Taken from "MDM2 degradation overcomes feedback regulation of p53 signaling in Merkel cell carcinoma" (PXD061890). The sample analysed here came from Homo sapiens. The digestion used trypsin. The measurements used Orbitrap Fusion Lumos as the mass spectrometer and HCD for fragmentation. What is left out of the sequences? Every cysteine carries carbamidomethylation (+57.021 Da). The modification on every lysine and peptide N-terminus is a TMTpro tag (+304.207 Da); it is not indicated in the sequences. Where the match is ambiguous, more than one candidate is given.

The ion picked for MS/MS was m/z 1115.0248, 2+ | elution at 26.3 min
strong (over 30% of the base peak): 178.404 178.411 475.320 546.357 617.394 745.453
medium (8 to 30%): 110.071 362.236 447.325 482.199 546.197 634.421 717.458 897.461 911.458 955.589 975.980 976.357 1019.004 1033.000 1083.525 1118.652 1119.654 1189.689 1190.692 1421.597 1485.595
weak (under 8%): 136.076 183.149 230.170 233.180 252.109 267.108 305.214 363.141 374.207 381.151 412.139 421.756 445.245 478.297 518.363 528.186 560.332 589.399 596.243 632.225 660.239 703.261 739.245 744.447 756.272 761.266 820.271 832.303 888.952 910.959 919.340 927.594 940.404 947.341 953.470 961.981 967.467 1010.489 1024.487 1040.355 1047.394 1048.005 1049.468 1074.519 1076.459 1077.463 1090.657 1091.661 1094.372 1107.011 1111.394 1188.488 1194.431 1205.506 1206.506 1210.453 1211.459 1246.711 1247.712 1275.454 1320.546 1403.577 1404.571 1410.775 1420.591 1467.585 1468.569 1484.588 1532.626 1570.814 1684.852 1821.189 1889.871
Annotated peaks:
546.197  y4
660.239  y5
820.271  y6
1040.355  y8
1111.394  y9
1484.588  y12
362.236  b1
475.320  b2
546.357  b3
617.394  b4
745.453  b5
955.589  b7
1118.652  b8
1189.689  b9
1246.711  b10
910.959  b14++
482.199  y4-CH4SO
528.186  y4-H2O
596.243  y5-CH4SO
756.272  y6-CH4SO
919.340  y7-CH4SO
976.357  y8-CH4SO
1047.394  y9-CH4SO
1094.372  y9-NH3
1210.453  y10-CH4SO
1420.591  y12-CH4SO
447.325  a2
518.363  a3
589.399  a4
717.458  a5
927.594  a7
1090.657  a8
363.141  internal NHE-H2O
374.207  internal PLY
381.151  internal NHE
412.139  internal CNH
445.245  internal PLYA
110.071  imm H
136.076  imm Y
305.214  tag ion
911.458  b14++ isotope
1091.661  a8 isotope
1119.654  b8 isotope
1190.692  b9 isotope
1211.459  y10-CH4SO isotope
Suggested sequence: GIAAQPLYAGYCNHENM[+15.9949]
Match probability: 0.99
Modifications: oxidation on M17
Formula: C90[13C]7H146N24[15N]2O30S2
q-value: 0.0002
From protein: Beta-hexosaminidase subunit beta (HEXB, P07686)
Protein's organism: Homo sapiens
Observed mass: 2228.035 Da
Residues whose order the peaks leave open: P6-L7, E15-M17